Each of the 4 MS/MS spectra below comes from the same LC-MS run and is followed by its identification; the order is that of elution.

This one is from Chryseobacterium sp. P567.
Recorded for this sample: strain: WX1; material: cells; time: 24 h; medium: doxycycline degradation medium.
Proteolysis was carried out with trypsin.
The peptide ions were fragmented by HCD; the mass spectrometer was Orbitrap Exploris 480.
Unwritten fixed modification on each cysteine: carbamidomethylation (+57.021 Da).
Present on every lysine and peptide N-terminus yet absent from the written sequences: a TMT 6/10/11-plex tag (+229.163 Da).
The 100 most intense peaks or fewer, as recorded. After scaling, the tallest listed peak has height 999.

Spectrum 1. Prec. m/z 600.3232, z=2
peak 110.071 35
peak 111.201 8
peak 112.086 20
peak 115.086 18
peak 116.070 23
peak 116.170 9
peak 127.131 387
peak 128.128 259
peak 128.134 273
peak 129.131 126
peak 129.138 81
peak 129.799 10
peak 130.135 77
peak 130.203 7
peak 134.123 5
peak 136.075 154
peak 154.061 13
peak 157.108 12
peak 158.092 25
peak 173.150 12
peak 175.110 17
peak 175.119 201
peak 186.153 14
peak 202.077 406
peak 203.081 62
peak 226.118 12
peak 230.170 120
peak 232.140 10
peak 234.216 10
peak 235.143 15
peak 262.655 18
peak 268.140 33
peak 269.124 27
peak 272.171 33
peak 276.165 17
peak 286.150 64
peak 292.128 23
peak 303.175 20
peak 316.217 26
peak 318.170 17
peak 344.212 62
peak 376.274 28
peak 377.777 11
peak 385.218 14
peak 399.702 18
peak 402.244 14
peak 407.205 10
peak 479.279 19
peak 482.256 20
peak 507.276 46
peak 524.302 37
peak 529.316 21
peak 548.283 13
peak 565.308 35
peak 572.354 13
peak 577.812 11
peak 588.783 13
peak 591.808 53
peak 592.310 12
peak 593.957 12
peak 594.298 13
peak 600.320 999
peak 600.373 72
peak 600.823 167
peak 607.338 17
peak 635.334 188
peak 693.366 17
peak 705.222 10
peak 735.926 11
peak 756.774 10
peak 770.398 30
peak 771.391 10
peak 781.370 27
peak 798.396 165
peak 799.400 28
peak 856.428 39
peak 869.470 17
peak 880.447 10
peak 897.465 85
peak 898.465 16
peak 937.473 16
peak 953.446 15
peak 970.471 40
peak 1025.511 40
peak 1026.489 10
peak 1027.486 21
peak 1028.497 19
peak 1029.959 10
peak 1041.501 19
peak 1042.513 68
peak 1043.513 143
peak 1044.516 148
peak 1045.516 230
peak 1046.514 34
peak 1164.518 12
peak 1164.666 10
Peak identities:
175.12,y1 +R
303.18,y2 +Q
402.24,y3 +V
565.31,y4 +Y
693.37,y5 +Q
856.43,y6 +Y
344.21,b1 +N
507.28,b2 +Y
635.33,b3 +Q
798.40,b4 +Y
897.47,b5 +V
157.11,y1-H2O
158.09,y1-NH3
286.15,y2-NH3
385.22,y3-NH3
548.28,y4-NH3
781.37,b4-NH3
316.22,a1
479.28,a2
607.34,a3
770.40,a4
869.47,a5
591.81,parent-NH3 2+
600.32,parent 2+
292.13,internal-YQ
112.09,imm R-NH3
136.08,imm Y
230.17,tag ion
127.13,tag reporter
128.13,tag reporter
128.13,tag reporter
129.13,tag reporter
129.14,tag reporter
130.14,tag reporter
592.31,parent-NH3 2+ isotope
600.82,parent 2+ isotope
799.40,b4 isotope
898.47,b5 isotope
Proposed sequence: NYQYVQR
How sure: 0.99
Other contenders: none
Molecular formula: C51[13C]4H83N14[15N]O15

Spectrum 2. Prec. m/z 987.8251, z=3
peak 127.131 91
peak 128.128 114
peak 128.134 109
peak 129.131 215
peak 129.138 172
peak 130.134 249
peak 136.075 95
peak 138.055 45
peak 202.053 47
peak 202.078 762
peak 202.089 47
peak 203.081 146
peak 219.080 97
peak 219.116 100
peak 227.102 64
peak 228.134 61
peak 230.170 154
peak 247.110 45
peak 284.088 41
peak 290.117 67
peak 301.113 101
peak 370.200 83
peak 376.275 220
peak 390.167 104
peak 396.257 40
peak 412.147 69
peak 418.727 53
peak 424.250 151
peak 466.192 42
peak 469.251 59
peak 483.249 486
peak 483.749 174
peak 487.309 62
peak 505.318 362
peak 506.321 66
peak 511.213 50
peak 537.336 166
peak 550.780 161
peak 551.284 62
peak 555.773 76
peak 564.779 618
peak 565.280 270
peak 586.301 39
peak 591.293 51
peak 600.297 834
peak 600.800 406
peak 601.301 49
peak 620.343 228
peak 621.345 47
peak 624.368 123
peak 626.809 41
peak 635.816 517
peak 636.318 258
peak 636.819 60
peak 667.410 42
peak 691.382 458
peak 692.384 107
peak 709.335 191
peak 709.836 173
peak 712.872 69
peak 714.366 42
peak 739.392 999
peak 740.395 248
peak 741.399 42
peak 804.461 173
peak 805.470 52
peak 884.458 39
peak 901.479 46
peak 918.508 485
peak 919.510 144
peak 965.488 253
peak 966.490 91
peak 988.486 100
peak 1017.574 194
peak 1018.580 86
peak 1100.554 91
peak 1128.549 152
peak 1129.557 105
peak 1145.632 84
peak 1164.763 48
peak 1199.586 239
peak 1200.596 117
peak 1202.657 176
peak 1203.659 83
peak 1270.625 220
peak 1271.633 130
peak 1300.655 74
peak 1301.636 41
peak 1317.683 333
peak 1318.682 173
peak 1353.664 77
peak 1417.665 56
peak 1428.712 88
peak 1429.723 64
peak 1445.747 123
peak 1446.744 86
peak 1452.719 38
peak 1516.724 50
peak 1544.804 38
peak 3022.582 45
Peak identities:
376.28,y1 +K
505.32,y2 +E
620.34,y3 +D
691.38,y4 +A
804.46,y5 +L
918.51,y6 +N
1017.57,y7 +V
1145.63,y8 +Q
1202.66,y9 +G
1317.68,y10 +N[Deamidated]
1445.75,y11 +Q
1544.80,y12 +V
424.25,b2 +GH
537.34,b3 +I
624.37,b4 +S
739.39,b5 +D
370.20,b5 2+
418.73,b6 2+ +P
965.49,b7 +E
483.25,b7 2+
1128.55,b8 +Y
564.78,b8 2+
1199.59,b9 +A
600.30,b9 2+
1270.63,b10 +A
635.82,b10 2+
1417.67,b11 +M[Oxidation]
709.34,b11 2+
1516.72,b12 +V
487.31,y2-H2O
901.48,y6-NH3
1300.66,y10-NH3
1428.71,y11-NH3
714.37,y11-H2O 2+
555.77,b8-H2O 2+
591.29,b9-H2O 2+
626.81,b10-H2O 2+
1353.66,b11-CH4SO
396.26,a2
1100.55,a8
966.49,parent-CH4SO 3+
219.08,internal-AM[Oxidation]
219.12,internal-M[Oxidation]V-CO
227.10,internal-PE
228.13,internal-VQ
247.11,internal-M[Oxidation]V
290.12,internal-AAM[Oxidation]
301.11,internal-QN[Deamidated]G
390.17,internal-PEY
136.08,imm Y
230.17,tag ion
127.13,tag reporter
128.13,tag reporter
128.13,tag reporter
129.13,tag reporter
129.14,tag reporter
130.13,tag reporter
483.75,b7 2+ isotope
506.32,y2 isotope
565.28,b8 2+ isotope
600.80,b9 2+ isotope
601.30,b9 2+ 2nd isotope
621.35,y3 isotope
636.32,b10 2+ isotope
636.82,b10 2+ 2nd isotope
692.38,y4 isotope
709.84,b11 2+ isotope
740.40,b5 isotope
741.40,b5 2nd isotope
805.47,y5 isotope
919.51,y6 isotope
1018.58,y7 isotope
1129.56,b8 isotope
1200.60,b9 isotope
1203.66,y9 isotope
1271.63,b10 isotope
1318.68,y10 isotope
1429.72,y11-NH3 isotope
1446.74,y11 isotope
Proposed sequence: GHISDPEYAAM[Oxidation]VQN[Deamidated]GQVNLADEK
How sure: 0.90
Other contenders: none
Molecular formula: C121[13C]8H203N31[15N]2O44S

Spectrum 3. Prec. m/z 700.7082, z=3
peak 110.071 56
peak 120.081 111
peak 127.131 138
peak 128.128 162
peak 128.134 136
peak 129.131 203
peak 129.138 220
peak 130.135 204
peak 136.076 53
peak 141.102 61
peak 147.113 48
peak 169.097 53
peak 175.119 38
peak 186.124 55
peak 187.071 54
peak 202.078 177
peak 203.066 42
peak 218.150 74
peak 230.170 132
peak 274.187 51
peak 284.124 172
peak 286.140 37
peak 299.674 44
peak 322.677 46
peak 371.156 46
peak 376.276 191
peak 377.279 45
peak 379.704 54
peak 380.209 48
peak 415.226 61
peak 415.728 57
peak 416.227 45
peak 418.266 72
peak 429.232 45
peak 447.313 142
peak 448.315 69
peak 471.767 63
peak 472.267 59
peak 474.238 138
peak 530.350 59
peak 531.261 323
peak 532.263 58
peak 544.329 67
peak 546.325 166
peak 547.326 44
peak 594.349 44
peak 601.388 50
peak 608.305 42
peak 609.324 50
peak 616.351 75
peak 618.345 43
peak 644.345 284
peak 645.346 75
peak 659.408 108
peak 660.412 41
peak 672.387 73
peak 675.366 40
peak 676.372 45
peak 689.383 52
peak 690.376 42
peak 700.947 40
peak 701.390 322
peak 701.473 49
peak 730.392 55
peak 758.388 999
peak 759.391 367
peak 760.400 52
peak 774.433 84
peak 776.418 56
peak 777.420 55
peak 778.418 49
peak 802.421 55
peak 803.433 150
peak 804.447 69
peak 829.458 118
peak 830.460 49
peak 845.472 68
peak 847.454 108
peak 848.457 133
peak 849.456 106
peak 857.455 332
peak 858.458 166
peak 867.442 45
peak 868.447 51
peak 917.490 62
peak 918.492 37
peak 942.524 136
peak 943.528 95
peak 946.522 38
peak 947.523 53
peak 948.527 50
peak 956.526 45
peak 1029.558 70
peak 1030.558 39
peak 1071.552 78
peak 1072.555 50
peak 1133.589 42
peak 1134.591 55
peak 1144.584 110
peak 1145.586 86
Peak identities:
376.28,y1 +K
447.31,y2 +A
594.35,y3 +M[Oxidation]
867.44,y6 +SDA
544.33,b3 +QSV
675.37,b4 +M
776.42,b5 +T
847.45,b6 +A
946.52,b7 +V
530.35,y3-CH4SO
601.39,y4-CH4SO
230.17,tag ion
127.13,tag reporter
128.13,tag reporter
128.13,tag reporter
129.13,tag reporter
129.14,tag reporter
130.14,tag reporter
377.28,y1 isotope
448.32,y2 isotope
676.37,b4 isotope
777.42,b5 isotope
778.42,b5 2nd isotope
848.46,b6 isotope
849.46,b6 2nd isotope
868.45,y6 isotope
947.52,b7 isotope
948.53,b7 2nd isotope
Proposed sequence: QSVMTAVGEVSDAM[Oxidation]AK selected as M+2
How sure: 0.90
Other contenders: none
Molecular formula: C82[13C]8H154N20[15N]2O30S2

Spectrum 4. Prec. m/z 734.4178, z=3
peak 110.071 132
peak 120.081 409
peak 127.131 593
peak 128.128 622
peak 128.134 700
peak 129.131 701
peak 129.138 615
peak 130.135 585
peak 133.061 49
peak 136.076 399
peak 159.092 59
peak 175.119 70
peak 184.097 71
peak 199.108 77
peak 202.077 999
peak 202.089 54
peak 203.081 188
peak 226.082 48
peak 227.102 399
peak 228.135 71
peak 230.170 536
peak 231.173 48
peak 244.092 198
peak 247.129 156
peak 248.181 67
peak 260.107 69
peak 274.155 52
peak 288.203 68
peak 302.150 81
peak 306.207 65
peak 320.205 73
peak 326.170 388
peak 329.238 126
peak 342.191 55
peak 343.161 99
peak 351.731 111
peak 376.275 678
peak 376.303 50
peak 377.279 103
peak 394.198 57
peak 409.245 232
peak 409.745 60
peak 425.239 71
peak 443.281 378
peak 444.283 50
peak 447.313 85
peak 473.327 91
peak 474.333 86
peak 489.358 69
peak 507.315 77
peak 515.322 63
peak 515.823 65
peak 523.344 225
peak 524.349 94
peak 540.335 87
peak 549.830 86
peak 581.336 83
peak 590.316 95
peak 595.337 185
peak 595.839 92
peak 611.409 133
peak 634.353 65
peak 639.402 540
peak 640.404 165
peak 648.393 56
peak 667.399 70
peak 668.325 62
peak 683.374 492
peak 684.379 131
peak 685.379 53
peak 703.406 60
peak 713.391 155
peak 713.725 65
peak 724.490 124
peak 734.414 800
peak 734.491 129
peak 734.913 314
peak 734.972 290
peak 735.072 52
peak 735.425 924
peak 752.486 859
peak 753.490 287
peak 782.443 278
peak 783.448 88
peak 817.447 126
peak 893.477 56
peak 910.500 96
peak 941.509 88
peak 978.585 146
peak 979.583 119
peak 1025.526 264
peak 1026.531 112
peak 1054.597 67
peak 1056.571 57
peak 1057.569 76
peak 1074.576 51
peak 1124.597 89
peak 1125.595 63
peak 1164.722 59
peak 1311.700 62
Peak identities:
376.28,y1 +K
523.34,y2 +F
683.37,y3 +C
342.19,y3 2+
782.44,y4 +V
910.50,y5 +Q
1025.53,y6 +N[Deamidated]
1124.60,y7 +V
329.24,b1 +V
443.28,b2 +N
540.34,b3 +P
639.40,b4 +V
752.49,b5 +I
978.59,b7 +PE
893.48,y5-NH3
611.41,a4
724.49,a5
734.41,parent 3+
326.17,internal-PEV
343.16,internal-VN[Deamidated]Q
425.24,internal-PEVV
668.33,internal-PEVVN[Deamidated]Q
120.08,imm F
230.17,tag ion
127.13,tag reporter
128.13,tag reporter
128.13,tag reporter
129.13,tag reporter
129.14,tag reporter
130.14,tag reporter
231.17,tag ion isotope
377.28,y1 isotope
444.28,b2 isotope
524.35,y2 isotope
640.40,b4 isotope
684.38,y3 isotope
685.38,y3 2nd isotope
753.49,b5 isotope
783.45,y4 isotope
979.58,b7 isotope
1026.53,y6 isotope
1125.60,y7 isotope
Proposed sequence: VNPVIPEVVN[Deamidated]QVCFK
How sure: 0.90
Other contenders: none
Molecular formula: C95[13C]8H167N21[15N]2O27S